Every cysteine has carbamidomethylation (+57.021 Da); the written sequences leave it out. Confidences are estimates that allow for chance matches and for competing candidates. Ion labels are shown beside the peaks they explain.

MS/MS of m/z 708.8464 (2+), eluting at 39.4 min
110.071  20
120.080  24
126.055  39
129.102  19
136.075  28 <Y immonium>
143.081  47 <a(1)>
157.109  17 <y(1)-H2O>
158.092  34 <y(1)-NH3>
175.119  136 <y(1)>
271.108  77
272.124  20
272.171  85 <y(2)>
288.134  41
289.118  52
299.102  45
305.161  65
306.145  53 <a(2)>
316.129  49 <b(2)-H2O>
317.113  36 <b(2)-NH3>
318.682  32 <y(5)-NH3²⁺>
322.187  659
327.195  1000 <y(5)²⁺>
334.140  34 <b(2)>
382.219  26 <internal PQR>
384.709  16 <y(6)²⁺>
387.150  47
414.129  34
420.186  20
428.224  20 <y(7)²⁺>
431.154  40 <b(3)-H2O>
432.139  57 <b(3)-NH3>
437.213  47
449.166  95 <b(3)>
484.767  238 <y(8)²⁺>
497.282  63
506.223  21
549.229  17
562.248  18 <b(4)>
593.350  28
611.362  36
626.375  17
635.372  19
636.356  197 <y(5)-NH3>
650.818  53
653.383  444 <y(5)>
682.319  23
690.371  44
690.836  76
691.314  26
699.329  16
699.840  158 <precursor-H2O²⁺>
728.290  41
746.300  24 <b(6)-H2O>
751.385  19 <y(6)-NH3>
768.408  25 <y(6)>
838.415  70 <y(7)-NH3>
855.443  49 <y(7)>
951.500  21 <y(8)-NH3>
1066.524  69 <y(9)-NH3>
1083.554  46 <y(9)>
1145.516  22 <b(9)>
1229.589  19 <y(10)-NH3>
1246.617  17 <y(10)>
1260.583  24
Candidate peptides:
1) [Acetyl]-QYDISDPQRPR, 99%
Modifications: acetylation on the N-terminus
Precursor mass error: -0.8 ppm
Matched intensity: 65%
Backbone bonds with an ion: 8 of 10

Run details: The origin of the sample is Homo sapiens. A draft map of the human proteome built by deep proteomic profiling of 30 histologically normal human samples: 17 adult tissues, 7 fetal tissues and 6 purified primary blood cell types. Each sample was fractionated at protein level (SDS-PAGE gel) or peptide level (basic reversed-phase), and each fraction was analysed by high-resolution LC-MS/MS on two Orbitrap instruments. The protease used was trypsin. Dissociation method: HCD.